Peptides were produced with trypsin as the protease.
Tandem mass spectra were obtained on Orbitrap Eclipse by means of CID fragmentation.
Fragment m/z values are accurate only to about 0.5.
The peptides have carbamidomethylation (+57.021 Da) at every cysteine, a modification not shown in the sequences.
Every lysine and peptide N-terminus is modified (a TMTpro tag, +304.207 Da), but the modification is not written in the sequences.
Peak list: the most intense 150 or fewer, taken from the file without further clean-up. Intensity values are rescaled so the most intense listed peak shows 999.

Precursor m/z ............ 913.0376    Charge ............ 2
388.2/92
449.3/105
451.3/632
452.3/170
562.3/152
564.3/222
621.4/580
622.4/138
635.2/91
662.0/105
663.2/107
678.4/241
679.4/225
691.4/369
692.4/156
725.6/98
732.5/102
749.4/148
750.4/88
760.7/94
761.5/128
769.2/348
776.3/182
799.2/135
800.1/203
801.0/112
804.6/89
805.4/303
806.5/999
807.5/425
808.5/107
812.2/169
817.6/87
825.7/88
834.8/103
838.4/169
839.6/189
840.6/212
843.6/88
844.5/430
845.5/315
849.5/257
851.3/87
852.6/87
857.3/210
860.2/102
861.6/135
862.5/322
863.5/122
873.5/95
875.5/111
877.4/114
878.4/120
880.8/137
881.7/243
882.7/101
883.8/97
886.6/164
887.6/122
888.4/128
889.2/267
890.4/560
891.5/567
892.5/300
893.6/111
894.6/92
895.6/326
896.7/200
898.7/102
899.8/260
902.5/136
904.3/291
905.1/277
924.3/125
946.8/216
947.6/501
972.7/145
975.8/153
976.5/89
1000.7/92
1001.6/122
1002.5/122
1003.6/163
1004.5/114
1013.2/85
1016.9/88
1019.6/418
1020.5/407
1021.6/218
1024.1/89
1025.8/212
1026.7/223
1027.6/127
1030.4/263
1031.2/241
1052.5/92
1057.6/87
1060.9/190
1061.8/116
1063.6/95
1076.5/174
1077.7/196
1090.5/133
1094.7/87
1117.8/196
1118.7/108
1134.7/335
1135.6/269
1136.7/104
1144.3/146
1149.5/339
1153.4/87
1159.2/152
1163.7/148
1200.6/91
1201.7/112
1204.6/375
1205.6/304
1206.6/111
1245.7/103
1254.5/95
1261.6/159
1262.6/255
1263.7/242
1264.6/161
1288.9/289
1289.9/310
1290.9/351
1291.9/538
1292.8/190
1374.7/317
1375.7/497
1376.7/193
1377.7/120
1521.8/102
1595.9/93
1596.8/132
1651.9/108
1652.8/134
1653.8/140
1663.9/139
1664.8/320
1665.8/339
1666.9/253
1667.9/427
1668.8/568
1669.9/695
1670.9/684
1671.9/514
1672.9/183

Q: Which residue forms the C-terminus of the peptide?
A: Lysine, i.e. K.

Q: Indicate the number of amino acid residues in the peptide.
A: 12 amino acid residues.

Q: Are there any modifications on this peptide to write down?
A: No modification to report.

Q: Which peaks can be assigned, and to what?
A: 451.3 is y1 +K; 564.3 is y2 +L; 621.4 is y3 +G; 749.4 is y4 +Q; 806.5 is y5 +G; 1134.7 is y8 +NTL; 1263.7 is y9 +E; 449.3 is b2 +GS; 562.3 is b3 +L; 691.4 is b4 +E; 805.4 is b5 +N; 1019.6 is b7 +TL; 1076.5 is b8 +G; 1204.6 is b9 +Q; 1261.6 is b10 +G; 1374.7 is b11 +L; 902.5 is y6-NH3; 1003.6 is y7-NH3; 1245.7 is y9-H2O; 888.4 is b6-H2O; 1001.6 is b7-H2O; 732.5 is y4-NH3 or y11^2; 904.3 is precursor-H2O^2; 452.3 is y1 13C; 622.4 is y3 13C; 692.4 is b4 13C; 750.4 is y4 13C; 807.5 is y5 13C; 1004.5 is y7-NH3 13C; 1135.6 is y8 13C; 1205.6 is b9 13C; 1264.6 is y9 13C

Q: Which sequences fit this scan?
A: GSLENTLGQGLK (99%)

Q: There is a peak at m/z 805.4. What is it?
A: What appears at m/z 805.4 is b5, namely the first 5 residues (GSLEN), charge 1+.

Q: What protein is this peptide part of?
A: Peripherin-2 (PRPH2, P23942), residues 124 to 135.